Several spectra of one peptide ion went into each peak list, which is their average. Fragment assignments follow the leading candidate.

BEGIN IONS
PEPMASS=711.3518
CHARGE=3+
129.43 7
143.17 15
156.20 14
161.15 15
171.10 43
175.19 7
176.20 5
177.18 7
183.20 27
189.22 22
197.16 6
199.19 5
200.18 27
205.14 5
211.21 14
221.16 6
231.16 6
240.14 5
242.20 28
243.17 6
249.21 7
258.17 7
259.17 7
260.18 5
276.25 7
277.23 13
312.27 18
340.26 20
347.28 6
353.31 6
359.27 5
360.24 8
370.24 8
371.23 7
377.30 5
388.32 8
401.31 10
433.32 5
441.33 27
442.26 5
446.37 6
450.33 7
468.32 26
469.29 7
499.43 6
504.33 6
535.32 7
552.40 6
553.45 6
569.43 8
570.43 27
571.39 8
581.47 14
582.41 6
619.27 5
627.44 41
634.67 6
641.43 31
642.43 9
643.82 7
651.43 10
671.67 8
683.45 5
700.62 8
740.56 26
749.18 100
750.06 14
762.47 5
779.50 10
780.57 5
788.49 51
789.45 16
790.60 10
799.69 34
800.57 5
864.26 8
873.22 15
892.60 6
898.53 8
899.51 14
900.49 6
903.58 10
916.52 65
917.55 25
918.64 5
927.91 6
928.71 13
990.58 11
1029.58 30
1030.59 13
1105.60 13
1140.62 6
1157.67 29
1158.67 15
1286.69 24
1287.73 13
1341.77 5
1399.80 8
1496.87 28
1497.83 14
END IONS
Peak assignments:
  156.20 y1 +H
  312.27 y2 +R
  441.33 y3 +E
  570.43 y4 +E
  641.43 y5 +A
  788.49 y6 +F
  916.52 y7 +Q
  1029.58 y8 +I
  1157.67 y9 +Q
  1286.69 y10 +E
  643.82 y10++
  1399.80 y11 +L
  700.62 y11++
  1496.87 y12 +P
  749.18 y12++
  799.69 y13++ +T
  873.22 y14++ +F
  189.22 b2 +ST
  388.32 b4 +AQ
  535.32 b5 +F
  898.53 y7-H2O
  899.51 y7-NH3
  1140.62 y9-NH3
  864.26 y14-H2O++
  171.10 b2-H2O
  242.20 b3-H2O
  370.24 b4-H2O
  161.15 a2
  442.26 y3 13C
  571.39 y4 13C
  642.43 y5 13C
  789.45 y6 13C
  900.49 y7-NH3 13C
  917.55 y7 13C
  1030.59 y8 13C
  1158.67 y9 13C
  1287.73 y10 13C
  1497.83 y12 13C
Possible sequences: {"STAQFTPLEQIQFAEERH": "high"}
PTMs: none
Calculated mass: 2131.0334 Da
Backbone bonds with an ion: 15 of 17

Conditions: The sample comes from Zea mays. Fragmentation type: HCD. Low-resolution MS/MS; allow 0.5 m/z on fragment masses.